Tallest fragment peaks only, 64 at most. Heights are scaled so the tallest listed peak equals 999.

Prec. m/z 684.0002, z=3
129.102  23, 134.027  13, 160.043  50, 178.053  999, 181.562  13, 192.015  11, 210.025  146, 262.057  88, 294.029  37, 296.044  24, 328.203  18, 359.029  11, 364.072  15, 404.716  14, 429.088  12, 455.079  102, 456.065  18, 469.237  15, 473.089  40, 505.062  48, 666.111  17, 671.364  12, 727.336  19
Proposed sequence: GRMVQVHELGC(cam)EGISKSY
Est. probability: 60%
Ion assignments:
mz,ion
404.72,b7++
469.24,b8++
671.36,b6+
727.34,b13++

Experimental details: Organism(s): Homo sapiens. Digestion protease: chymotrypsin. Mass spectrometer Orbitrap Eclipse, fragmentation HCD.